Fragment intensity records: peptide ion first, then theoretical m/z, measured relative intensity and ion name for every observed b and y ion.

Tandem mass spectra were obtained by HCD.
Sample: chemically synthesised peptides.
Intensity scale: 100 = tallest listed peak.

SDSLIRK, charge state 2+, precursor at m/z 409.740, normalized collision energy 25
-----
147.113,"16" <y1>
203.066,"54" <b2>
265.195,"2" <y4^2+>
290.098,"18" <b3>
303.214,"11" <y2>
308.711,"85" <y5^2+>
336.687,"2" <b6^2+>
366.224,"25" <y6^2+>
403.182,"4" <b4>
416.298,"46" <y3>
529.382,"28" <y4>
616.414,"100" <y5>
672.367,"9" <b6>
731.441,"15" <y6>
-----

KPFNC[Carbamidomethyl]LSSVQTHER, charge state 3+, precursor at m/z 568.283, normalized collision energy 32
-----
175.119,"44" <y1>
221.114,"16" <y3^2+>
226.155,"7" <b2>
271.638,"16" <y4^2+>
304.162,"18" <y2>
324.152,"9" <b5^2+>
373.223,"4" <b3>
385.201,"11" <y6^2+>
424.210,"9" <b7^2+>
428.717,"11" <y7^2+>
441.220,"38" <y3>
472.233,"7" <y8^2+>
487.266,"9" <b4>
542.268,"100" <y4>
581.290,"18" <b10^2+>
608.791,"11" <y10^2+>
647.297,"33" <b5>
665.812,"16" <y11^2+>
670.327,"93" <y5>
739.346,"22" <y12^2+>
760.381,"22" <b6>
769.395,"31" <y6>
787.873,"16" <y13^2+>
847.413,"22" <b7>
856.427,"33" <y7>
934.445,"42" <b8>
943.459,"47" <y8>
1033.514,"16" <b9>
1056.543,"7" <y9>
1216.574,"7" <y10>
1330.617,"4" <y11>
-----

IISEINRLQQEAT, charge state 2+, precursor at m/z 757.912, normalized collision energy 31
-----
120.066,"19" <y1>
191.103,"13" <y2>
227.175,"64" <b2>
314.207,"10" <b3>
443.250,"19" <b4>
448.204,"8" <y4>
534.314,"4" <b9^2+>
556.334,"3" <b5>
598.343,"16" <b10^2+>
644.828,"3" <y11^2+>
662.865,"9" <b11^2+>
698.383,"4" <b12^2+>
701.370,"3" <y12^2+>
826.478,"30" <b7>
845.448,"4" <y7>
939.562,"23" <b8>
959.490,"23" <y8>
1067.621,"53" <b9>
1072.575,"20" <y9>
1195.679,"19" <b10>
1201.617,"8" <y10>
1288.649,"100" <y11>
1324.722,"13" <b11>
1401.733,"7" <y12>
-----

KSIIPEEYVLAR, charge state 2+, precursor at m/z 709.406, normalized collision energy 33
-----
175.119,"4" <y1>
216.134,"5" <b2>
329.218,"10" <b3>
359.240,"1" <y3>
442.302,"17" <b4>
488.759,"6" <y8^2+>
621.372,"5" <y5>
750.414,"4" <y6>
879.457,"3" <y7>
976.510,"100" <y8>
1089.594,"11" <y9>
1202.678,"6" <y10>
1289.710,"11" <y11>
-----

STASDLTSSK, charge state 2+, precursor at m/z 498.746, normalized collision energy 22
-----
147.113,"2" <y1>
189.087,"51" <b2>
234.145,"2" <y2>
260.124,"5" <b3>
321.177,"3" <y3>
347.156,"4" <b4>
404.706,"7" <y8^2+>
422.225,"5" <y4>
455.230,"9" <y9^2+>
535.309,"5" <y5>
650.336,"13" <y6>
737.368,"44" <y7>
808.405,"100" <y8>
909.452,"2" <y9>
-----

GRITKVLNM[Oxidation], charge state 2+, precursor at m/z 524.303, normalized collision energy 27
-----
166.053,"93" <y1>
214.130,"9" <b2>
280.096,"91" <y2>
327.214,"6" <b3>
384.758,"14" <b7^2+>
393.180,"35" <y3>
428.262,"17" <b4>
441.780,"41" <b8^2+>
556.357,"36" <b5>
620.344,"6" <y5>
655.425,"63" <b6>
721.391,"6" <y6>
768.509,"100" <b7>
834.475,"8" <y7>
882.552,"41" <b8>
-----

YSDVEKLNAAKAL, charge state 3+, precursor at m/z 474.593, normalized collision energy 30
-----
132.102,"15" <y1>
203.139,"33" <y2>
251.103,"43" <b2>
331.234,"30" <y3>
366.130,"16" <b3>
402.271,"14" <y4>
414.769,"16" <y8^2+>
465.198,"2" <b4>
473.308,"13" <y5>
479.290,"24" <y9^2+>
528.824,"28" <y10^2+>
586.338,"73" <y11^2+>
587.351,"37" <y6>
629.854,"100" <y12^2+>
700.435,"21" <y7>
828.530,"11" <y8>
957.573,"11" <y9>
-----

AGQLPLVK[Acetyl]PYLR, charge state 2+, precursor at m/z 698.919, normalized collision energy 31
-----
129.066,"4" <b2>
175.119,"2" <y1>
257.124,"43" <b3>
370.208,"6" <b4>
467.261,"1" <b5>
514.319,"28" <y8^2+>
548.319,"12" <y4>
570.861,"3" <y9^2+>
718.425,"12" <y5>
817.493,"11" <y6>
930.577,"6" <y7>
1027.630,"100" <y8>
1140.714,"5" <y9>
-----

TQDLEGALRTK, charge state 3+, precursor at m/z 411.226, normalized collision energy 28
-----
147.113,"7" <y1>
230.114,"31" <b2>
248.160,"6" <y2>
259.176,"4" <y4^2+>
294.695,"5" <y5^2+>
323.206,"25" <y6^2+>
345.140,"15" <b3>
387.727,"28" <y7^2+>
404.262,"16" <y3>
444.269,"26" <y8^2+>
458.225,"6" <b4>
501.783,"91" <y9^2+>
517.346,"34" <y4>
565.812,"24" <y10^2+>
587.267,"1" <b5>
588.383,"17" <y5>
645.404,"100" <y6>
774.447,"56" <y7>
887.531,"6" <y8>
1002.558,"2" <y9>
-----

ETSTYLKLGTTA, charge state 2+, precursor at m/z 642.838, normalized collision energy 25
-----
191.103,"36" <y2>
231.098,"32" <b2>
292.150,"4" <y3>
318.130,"5" <b3>
349.172,"4" <y4>
419.177,"4" <b4>
433.753,"7" <y8^2+>
462.256,"16" <y5>
484.277,"4" <y9^2+>
527.793,"4" <y10^2+>
582.241,"6" <b5>
590.351,"67" <y6>
598.314,"4" <b11^2+>
695.325,"4" <b6>
703.435,"100" <y7>
866.498,"66" <y8>
936.504,"4" <b8>
967.546,"23" <y9>
993.525,"3" <b9>
1054.578,"47" <y10>
1094.573,"7" <b10>
-----

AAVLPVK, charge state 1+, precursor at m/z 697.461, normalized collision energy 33
-----
143.081,"4" <b2>
147.113,"19" <y1>
242.150,"54" <b3>
246.181,"8" <y2>
343.234,"100" <y3>
355.234,"6" <b4>
452.287,"5" <b5>
456.318,"17" <y4>
551.355,"2" <b6>
555.386,"2" <y5>
-----

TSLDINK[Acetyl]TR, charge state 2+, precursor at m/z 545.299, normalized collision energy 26
-----
175.119,"8" <y1>
189.087,"35" <b2>
276.167,"12" <y2>
302.171,"3" <b3>
337.203,"5" <y5^2+>
417.198,"24" <b4>
446.272,"12" <y3>
451.259,"31" <y7^2+>
494.775,"6" <y8^2+>
530.282,"4" <b5>
560.315,"65" <y4>
673.399,"50" <y5>
788.426,"100" <y6>
814.430,"1" <b7>
901.510,"53" <y7>
988.542,"7" <y8>
-----